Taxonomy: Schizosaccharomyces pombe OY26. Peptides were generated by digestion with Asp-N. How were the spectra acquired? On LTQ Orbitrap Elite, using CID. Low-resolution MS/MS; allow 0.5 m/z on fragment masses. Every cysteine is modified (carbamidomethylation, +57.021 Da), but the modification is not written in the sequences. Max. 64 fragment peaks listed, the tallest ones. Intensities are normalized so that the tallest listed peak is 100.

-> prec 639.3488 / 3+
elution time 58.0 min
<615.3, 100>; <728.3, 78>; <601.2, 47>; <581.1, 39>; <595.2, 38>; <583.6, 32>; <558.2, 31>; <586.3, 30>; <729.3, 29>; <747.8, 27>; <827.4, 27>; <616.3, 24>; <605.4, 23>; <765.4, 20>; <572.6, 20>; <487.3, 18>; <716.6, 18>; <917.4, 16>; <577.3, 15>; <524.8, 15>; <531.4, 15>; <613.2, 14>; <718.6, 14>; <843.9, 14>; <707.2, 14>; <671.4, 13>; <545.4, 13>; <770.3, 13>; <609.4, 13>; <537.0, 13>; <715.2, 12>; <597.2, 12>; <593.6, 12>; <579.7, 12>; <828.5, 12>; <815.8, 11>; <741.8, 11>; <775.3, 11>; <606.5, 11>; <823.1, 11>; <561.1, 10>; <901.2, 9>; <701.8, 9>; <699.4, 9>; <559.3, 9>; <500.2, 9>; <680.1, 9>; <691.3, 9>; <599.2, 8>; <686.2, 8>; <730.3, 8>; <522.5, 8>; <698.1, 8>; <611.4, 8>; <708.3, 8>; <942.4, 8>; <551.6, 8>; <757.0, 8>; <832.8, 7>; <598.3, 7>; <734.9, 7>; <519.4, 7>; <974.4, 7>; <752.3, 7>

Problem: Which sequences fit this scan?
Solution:
1. DGVNSKKNVFVIGATNRP	99%

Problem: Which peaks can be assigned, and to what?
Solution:
558.2	y(5)
615.3	y(6)
728.3	y(7)
827.4	y(8)
974.4	y(9)
601.2	b(6)
942.4	b(9)
545.4	b(10)(2+)
680.1	b(13)(2+)
597.2	y(6)-18
823.1	y(15)(2+) or b(16)(2+)
901.2	y(17)(2+) or b(17)(2+)
559.3	y(5) iso1
616.3	y(6) iso1
828.5	y(8) iso1